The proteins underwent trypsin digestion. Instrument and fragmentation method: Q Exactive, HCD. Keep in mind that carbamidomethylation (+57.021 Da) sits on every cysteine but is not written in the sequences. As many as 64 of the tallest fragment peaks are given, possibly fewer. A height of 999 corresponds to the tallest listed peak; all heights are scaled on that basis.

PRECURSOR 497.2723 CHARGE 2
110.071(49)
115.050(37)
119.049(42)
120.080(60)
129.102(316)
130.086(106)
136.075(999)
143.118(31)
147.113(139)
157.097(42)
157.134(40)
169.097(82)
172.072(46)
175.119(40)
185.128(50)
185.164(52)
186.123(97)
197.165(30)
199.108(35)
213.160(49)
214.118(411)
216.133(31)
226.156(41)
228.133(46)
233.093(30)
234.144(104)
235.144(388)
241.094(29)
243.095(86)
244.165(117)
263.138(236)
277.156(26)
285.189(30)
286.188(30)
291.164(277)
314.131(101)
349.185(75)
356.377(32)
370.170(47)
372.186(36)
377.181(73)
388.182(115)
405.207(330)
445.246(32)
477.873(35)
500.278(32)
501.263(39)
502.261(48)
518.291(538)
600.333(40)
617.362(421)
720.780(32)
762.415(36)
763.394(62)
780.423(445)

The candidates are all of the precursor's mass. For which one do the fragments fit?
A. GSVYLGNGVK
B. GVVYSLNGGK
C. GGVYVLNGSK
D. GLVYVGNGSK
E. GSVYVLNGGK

C (GGVYVLNGSK).

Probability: 99%
Peak annotations: 115.050 = b2; 129.102 = y1-18; 130.086 = y1-17; 136.075 = immonium Y; 147.113 = y1; 157.097 = internal-GV; 172.072 = internal-NG; 185.164 = internal-VL-28; 186.123 = a3; 213.160 = internal-VL; 214.118 = b3; 216.133 = y2-18; 228.133 = internal-LN; 234.144 = y2; 235.144 = internal-VY-28; 263.138 = internal-VY; 291.164 = y3; 349.185 = a4; 372.186 = internal-LNGS; 377.181 = b4; 388.182 = y4-17; 405.207 = y4; 500.278 = y5-18; 501.263 = y5-17; 518.291 = y5; 600.333 = y6-17; 617.362 = y6; 762.415 = y7-18; 763.394 = y7-17; 780.423 = y7